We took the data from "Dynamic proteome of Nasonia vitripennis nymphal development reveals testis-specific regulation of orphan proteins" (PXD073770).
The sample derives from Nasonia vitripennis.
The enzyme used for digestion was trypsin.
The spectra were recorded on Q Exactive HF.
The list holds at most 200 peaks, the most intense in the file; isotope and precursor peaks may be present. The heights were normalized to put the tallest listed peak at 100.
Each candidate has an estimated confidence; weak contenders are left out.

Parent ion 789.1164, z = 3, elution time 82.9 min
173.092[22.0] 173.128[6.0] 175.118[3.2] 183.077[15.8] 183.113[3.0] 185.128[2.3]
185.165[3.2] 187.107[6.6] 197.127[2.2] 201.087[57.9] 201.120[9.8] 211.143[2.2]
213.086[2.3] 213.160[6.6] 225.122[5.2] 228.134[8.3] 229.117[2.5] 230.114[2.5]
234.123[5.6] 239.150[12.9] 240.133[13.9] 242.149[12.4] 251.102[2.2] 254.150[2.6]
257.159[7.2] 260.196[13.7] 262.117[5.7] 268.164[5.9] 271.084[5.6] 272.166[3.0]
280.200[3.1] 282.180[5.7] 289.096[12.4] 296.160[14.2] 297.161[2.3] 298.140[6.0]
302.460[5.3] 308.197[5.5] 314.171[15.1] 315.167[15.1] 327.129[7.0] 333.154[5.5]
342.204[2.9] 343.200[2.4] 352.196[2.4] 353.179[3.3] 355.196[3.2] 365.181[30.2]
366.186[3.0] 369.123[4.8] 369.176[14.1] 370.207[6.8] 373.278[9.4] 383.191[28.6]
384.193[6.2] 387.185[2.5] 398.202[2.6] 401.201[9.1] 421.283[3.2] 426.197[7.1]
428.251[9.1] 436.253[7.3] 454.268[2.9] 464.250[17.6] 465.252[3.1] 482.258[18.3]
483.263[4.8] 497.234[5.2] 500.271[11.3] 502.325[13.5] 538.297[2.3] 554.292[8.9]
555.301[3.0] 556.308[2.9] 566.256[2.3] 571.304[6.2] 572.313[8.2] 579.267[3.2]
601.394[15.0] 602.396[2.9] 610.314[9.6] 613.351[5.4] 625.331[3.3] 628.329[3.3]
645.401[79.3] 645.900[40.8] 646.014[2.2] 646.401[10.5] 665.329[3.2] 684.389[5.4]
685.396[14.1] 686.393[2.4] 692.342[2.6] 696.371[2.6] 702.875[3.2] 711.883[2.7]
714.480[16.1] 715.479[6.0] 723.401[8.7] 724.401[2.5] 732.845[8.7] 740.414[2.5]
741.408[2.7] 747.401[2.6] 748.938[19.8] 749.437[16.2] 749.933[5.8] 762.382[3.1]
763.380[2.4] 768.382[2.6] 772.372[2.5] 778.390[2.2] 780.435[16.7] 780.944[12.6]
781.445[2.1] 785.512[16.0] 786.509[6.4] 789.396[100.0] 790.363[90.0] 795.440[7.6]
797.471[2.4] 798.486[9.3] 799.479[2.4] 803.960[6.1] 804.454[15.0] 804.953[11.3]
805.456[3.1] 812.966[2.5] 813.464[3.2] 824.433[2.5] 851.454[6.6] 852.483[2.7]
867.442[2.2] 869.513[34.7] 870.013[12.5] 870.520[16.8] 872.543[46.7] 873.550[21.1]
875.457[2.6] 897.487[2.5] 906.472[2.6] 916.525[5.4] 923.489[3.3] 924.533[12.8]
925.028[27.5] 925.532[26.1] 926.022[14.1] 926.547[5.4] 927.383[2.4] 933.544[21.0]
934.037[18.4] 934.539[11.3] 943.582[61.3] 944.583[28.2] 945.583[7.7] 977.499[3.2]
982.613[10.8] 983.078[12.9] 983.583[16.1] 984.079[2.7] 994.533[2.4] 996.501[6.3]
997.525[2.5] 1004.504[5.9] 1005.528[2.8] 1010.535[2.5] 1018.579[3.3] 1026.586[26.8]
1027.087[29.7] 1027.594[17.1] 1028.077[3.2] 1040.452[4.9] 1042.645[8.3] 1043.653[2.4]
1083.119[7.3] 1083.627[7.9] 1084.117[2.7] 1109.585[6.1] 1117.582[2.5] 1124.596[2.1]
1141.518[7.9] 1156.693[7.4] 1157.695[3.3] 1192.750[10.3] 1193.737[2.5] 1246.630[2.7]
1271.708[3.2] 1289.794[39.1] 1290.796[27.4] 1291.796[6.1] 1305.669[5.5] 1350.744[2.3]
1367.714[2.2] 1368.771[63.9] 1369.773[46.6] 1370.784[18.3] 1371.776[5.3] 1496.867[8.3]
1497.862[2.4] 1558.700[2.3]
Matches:
1. EALSVQLQKPDNVASAIVEIIK (almost certain)
Mods: none | Formula: C105H181N27O34 | Calculated monoisotopic mass: 2364.3264 Da | Error: +0.4 ppm | Matched intensity: 55% | Bonds covered: 19 of 21 | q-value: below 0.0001 | Protein match: Uncharacterized protein (A0A7M7H3I1) | Position in protein: 251-272 | Observed mass: 2364.327 Da
Matched peaks:
1368.771,y13
943.582,y9
201.087,b2
872.543,y8
1369.773,y13 13C
869.513,y16²⁺
1027.087,y19²⁺ 13C
383.191,b4-H2O
944.583,y9 13C
925.028,y17-NH3²⁺
1026.586,y19²⁺
925.532,y17-NH3²⁺ 13C
173.092,a2
873.550,y8 13C
933.544,y17²⁺
748.938,y14²⁺
482.258,b5-H2O
1370.784,y13 13C2
1027.594,y19²⁺ 13C2
870.520,y16²⁺ 13C2
749.437,y14²⁺ 13C
983.583,y18²⁺ 13C
714.480,y6
785.512,y7
183.077,b2-H2O
315.167,internal SVQ
314.171,b3
601.394,y5
804.454,y15-NH3²⁺
296.160,b3-H2O
260.196,y2
502.325,y4
983.078,y18²⁺
924.533,y17-H2O²⁺
870.013,y16²⁺ 13C
242.149,internal QL
500.271,b5
804.953,y15-NH3²⁺ 13C
610.314,b6-H2O
373.278,y3
401.201,b4
428.251,internal LSVQ
723.401,b7-H2O
1496.867,y14
228.134,internal VQ
1042.645,y10
1083.627,y20²⁺ 13C
945.583,y9 13C2
1156.693,y11
1083.119,y20²⁺
257.159,internal QK
426.197,internal PDNV
327.129,internal PDN
370.207,internal QLQ
187.107,internal SV
213.160,internal IV
851.454,b8-H2O
786.509,y7 13C
384.193,b4-H2O 13C
803.960,y15-H2O²⁺
715.479,y6 13C
749.933,y14²⁺ 13C2
1305.669,b12-H2O
926.547,y9-NH3
1371.776,y13 13C3
497.234,internal PDNVA
483.263,b5-H2O 13C
628.329,b6
1157.695,y11 13C
185.165,internal IV-CO
813.464,y15²⁺ 13C
1271.708,y12
702.875,b13-H2O²⁺
805.456,y15-NH3²⁺ 13C2
602.396,y5 13C
342.204,internal IVE
741.408,b7
711.883,b13²⁺
984.079,y18²⁺ 13C2
747.401,b14²⁺
812.966,y15²⁺
230.114,internal ASA
740.414,y14-NH3²⁺
229.117,internal VE
724.401,b7-H2O 13C
1497.862,y14 13C
343.200,internal ASAI
1043.653,y10 13C
213.086,internal PD
185.128,internal AL
1350.744,y13-H2O
297.161,b3-H2O 13C
Likely interfering peptide: QC(+57.02)PPLIAILTAQPR/2 at m/z 789.45, with y1 175.118, b2 289.096, y5 572.313, y6 685.396, y7 798.486, y12 1289.794